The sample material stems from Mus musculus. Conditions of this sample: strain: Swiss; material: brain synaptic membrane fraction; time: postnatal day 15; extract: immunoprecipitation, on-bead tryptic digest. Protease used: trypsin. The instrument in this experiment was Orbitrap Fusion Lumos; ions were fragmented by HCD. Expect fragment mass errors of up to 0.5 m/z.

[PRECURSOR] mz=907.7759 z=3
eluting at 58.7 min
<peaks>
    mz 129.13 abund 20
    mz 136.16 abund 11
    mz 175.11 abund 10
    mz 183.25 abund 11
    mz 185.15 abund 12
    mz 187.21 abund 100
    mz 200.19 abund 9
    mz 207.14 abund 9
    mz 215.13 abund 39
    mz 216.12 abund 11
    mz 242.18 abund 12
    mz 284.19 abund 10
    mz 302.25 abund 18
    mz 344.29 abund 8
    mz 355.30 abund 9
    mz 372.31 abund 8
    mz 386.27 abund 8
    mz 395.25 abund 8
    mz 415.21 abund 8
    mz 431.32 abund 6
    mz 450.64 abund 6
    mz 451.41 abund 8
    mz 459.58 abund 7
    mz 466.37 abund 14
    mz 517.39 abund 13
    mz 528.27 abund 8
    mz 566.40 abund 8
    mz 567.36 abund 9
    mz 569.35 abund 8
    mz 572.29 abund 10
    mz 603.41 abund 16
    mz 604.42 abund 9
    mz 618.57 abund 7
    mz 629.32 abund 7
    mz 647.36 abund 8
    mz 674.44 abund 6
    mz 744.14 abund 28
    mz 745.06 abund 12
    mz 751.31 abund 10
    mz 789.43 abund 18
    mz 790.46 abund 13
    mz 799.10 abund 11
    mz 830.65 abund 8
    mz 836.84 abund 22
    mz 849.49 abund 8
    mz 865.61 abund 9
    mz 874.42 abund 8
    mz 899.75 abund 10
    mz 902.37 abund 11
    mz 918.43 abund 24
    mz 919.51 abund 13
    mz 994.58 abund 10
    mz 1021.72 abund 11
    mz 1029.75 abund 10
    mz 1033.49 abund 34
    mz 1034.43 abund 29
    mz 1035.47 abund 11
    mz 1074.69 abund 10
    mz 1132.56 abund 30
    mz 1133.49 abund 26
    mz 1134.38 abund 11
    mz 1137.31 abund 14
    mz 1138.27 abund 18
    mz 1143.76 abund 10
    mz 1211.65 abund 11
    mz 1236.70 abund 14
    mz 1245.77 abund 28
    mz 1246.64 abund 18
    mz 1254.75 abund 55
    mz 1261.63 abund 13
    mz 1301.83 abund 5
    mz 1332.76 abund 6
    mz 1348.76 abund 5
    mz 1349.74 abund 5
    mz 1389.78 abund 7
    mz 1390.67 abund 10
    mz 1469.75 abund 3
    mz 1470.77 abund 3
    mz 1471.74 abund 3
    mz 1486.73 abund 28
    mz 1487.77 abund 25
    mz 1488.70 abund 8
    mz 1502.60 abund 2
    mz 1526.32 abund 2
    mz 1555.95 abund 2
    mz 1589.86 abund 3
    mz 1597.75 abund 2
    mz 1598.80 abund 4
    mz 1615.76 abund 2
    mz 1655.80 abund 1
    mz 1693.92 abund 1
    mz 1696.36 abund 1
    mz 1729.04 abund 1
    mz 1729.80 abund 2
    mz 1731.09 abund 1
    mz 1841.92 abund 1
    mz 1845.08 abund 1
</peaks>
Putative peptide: TLSFDTSKLNQPGSIVDEGEHSFGR
ID confidence: very high, 99%
Molecular formula: C117H181N33O42
Theoretical neutral mass: 2720.3042 Da
Matched intensity: 51%
Backbone bonds with an ion: 13 of 24
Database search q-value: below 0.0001
From protein: Rab11 family-interacting protein 2 (Rab11fip2, G3XA57)
Position in protein: 275-299
Taxon: Mus musculus
Measured neutral mass: 2720.306 Da
Order taken from the database: D5-K8, L9-Q11, P12-I15, G19-E20, S22-G24
Peak annotations: [(175.11, "y1"), (466.37, "y4"), (603.41, "y5"), (789.43, "y7"), (395.25, "y7++"), (918.43, "y8"), (1033.49, "y9"), (517.39, "y9++"), (1132.56, "y10"), (1486.73, "y14"), (744.14, "y14++"), (1841.92, "y17"), (1137.31, "y21++"), (874.42, "y24+++"), (215.13, "b2"), (302.25, "b3"), (618.57, "b11++"), (1589.86, "b15"), (1469.75, "y14-NH3"), (799.10, "y15-H2O++"), (1301.83, "y24-H2O++"), (284.19, "b3-H2O"), (431.32, "b4-H2O"), (647.36, "b6-H2O"), (1236.70, "b23-H2O++"), (187.21, "a2"), (1245.77, "b23++ or y11"), (604.42, "y5 iso1"), (919.51, "y8 iso1"), (1034.43, "y9 iso1"), (1133.49, "y10 iso1"), (1470.77, "y14-NH3 iso1"), (1487.77, "y14 iso1")]